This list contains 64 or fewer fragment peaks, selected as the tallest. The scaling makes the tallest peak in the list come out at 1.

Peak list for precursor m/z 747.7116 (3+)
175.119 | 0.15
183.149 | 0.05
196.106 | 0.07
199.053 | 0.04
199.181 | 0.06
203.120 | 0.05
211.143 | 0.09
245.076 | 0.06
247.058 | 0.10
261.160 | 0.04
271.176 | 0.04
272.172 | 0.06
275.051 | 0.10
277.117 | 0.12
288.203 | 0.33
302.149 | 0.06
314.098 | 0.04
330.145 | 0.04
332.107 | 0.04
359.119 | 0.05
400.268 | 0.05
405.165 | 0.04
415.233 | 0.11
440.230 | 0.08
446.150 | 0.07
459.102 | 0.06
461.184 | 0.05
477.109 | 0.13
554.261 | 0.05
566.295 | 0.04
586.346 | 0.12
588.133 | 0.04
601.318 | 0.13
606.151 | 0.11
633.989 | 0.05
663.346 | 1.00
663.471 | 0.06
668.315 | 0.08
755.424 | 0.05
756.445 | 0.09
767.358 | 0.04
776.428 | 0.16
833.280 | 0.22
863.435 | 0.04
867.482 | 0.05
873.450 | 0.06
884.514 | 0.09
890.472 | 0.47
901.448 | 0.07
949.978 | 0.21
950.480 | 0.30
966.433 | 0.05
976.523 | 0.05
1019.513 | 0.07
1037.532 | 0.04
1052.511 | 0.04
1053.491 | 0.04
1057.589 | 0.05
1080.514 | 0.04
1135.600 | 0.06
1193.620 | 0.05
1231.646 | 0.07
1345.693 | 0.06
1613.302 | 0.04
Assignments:
  175.119 y1
  272.172 y2
  400.268 y3
  440.230 b3
  554.261 b9++
  586.346 y4
  668.315 b5
  756.445 y6
  867.482 y7-NH3
  884.514 y7
  901.448 y15++
  949.978 y16++
  950.480 y16++ iso1
  1231.646 y10
  1345.693 y11
Possible identities:
* [Formyl]-WKPPMIDNPSYQGIWKPR (very likely)
Mods: formylation on the N-terminus; Precursor mass error: -3.2 ppm; Share of listed intensity explained: 24%; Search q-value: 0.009; Source protein: Calnexin (CANX, P27824); Protein positions: 383-400; Neutral mass: 2240.113 Da; Residues whose order the peaks leave open: W1-K2, P4-M5, I6-D7, S10-Y11, G13-I14

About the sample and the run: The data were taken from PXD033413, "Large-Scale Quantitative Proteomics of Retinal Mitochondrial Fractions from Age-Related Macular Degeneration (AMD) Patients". The sample is from Homo sapiens. Sample details: material: retinal pigment epithelium, organelle-enriched fraction; clinical group: no AMD (Minnesota Grading System stage 1). The peptides come from proteins digested with trypsin. Instrument used: Orbitrap Fusion Lumos.